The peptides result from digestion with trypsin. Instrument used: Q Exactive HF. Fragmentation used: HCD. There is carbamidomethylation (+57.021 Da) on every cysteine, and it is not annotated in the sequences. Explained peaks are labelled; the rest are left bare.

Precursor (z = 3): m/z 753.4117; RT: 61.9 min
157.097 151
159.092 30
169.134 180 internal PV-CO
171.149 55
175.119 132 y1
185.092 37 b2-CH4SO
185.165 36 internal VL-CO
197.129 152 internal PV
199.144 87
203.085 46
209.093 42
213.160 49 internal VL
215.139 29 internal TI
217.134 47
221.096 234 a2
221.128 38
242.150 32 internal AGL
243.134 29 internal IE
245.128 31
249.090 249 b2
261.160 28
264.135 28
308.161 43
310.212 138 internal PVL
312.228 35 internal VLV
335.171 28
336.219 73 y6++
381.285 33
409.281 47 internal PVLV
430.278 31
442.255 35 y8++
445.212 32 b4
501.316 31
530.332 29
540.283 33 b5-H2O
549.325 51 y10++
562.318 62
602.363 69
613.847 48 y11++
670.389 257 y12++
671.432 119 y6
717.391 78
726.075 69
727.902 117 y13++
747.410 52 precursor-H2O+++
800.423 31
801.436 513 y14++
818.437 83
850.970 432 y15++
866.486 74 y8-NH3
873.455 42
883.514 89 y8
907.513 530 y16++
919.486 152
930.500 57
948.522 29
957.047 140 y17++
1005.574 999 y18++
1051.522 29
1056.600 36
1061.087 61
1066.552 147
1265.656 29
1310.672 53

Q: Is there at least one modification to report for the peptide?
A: Yes. On the peptide: oxidation on M1.

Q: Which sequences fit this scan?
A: M[Oxidation]TPVLVFDIETIPDVAGLRR
Conf.: almost certain
Alternatives: none found

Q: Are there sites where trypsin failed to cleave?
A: Yes; the enzyme missed 1, after R19.

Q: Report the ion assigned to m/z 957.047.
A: m/z 957.047 is assigned as y17++, that is, the last 17 residues (VLVFDIETIPDVAGLRR), charge 2+.